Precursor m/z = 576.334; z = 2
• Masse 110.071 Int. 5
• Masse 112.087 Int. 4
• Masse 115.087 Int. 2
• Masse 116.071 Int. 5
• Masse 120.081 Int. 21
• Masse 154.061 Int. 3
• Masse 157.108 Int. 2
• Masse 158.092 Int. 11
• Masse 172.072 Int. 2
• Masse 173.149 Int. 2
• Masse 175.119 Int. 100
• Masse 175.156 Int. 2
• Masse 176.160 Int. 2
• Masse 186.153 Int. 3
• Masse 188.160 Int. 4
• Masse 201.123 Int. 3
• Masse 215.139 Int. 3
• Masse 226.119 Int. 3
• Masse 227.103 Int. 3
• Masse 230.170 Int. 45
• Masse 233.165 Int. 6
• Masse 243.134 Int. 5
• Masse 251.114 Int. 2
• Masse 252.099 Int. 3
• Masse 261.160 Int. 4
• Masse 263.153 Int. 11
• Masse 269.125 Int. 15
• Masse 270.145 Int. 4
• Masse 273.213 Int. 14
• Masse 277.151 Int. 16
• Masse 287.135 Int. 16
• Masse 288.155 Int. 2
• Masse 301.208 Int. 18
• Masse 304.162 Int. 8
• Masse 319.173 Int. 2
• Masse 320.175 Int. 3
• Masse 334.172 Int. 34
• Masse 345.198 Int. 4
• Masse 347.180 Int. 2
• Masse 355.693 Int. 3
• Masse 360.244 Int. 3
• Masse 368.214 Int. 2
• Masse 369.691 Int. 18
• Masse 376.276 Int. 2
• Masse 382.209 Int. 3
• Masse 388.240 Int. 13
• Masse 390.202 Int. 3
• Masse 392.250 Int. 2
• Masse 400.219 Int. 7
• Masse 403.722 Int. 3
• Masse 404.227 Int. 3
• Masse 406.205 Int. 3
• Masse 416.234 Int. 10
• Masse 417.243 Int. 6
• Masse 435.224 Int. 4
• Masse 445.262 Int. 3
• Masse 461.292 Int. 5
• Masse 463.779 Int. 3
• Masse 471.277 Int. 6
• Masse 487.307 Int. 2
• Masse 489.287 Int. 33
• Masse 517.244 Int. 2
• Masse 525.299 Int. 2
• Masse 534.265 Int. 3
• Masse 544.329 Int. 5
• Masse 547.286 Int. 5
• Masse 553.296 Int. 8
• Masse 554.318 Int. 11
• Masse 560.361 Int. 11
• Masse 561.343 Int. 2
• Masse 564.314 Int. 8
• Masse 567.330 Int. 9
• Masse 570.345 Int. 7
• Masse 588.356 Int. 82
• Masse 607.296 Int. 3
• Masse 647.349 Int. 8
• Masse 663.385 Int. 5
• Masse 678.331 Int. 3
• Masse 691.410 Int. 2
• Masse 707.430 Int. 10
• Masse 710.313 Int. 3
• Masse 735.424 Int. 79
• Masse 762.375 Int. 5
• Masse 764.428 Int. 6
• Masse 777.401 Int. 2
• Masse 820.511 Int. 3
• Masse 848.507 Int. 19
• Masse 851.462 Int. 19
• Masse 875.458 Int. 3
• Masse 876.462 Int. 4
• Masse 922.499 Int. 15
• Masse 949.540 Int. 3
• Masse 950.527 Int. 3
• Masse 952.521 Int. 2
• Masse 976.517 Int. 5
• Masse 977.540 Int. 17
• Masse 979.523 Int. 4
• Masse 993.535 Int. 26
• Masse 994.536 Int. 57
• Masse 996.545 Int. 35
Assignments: 175.119 is y1 +R, 304.162 is y2 +E, 417.243 is y3 +I, 564.314 is y4 +F, 663.385 is y5 +V, 764.428 is y6 +T, 851.462 is y7 +S, 301.208 is b1 +[+229.1629]-A, 388.240 is b2 +S, 489.287 is b3 +T, 588.356 is b4 +V, 735.424 is b5 +F, 848.507 is b6 +I, 157.108 is y1-H2O, 158.092 is y1-NH3, 287.135 is y2-NH3, 400.219 is y3-NH3, 547.286 is y4-NH3, 471.277 is b3-H2O, 570.345 is b4-H2O, 273.213 is a1, 360.244 is a2, 461.292 is a3, 560.361 is a4, 707.430 is a5, 820.511 is a6, 567.330 is prec-H2O++, 201.123 is internal-TV, 215.139 is internal-IE-CO, 233.165 is internal-FI-CO, 243.134 is internal-IE, 261.160 is internal-FI, 270.145 is internal-STV-H2O, 288.155 is internal-STV, 390.202 is internal-FIE, 435.224 is internal-STVF, 112.087 is imm. R-NH3, 120.081 is imm. F, 230.170 is whole tag
First choice: [+229.1629]-ASTVFIER
Posterior probability: 99%
Alternatives: -
Molecular formula: C49[13C]4H87N12[15N]O15; Theoretical neutral mass: 1150.6549 Da; Share of listed intensity explained: 59%; Bonds covered: 7 of 7; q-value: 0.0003; Protein match: Glutamine--tRNA ligase (Qars1, Q8BML9); Species: Mus musculus; Neutral mass: 1150.653 Da; Peptide ends: one end was not made by the enzyme; Order taken from the database: none

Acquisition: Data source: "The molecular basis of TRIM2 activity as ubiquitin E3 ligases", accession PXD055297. The study covers Homo sapiens and Mus musculus. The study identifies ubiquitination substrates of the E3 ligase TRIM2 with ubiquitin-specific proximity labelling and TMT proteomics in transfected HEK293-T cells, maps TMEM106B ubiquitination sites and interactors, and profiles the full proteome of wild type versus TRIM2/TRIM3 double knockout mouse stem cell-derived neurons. Conditions of this sample: method: TMT isobaric labelling, high pH reversed-phase fractionation, nanoLC-MS/MS DDA; fraction: fraction 10. Protease used: trypsin. Fragmentation by HCD.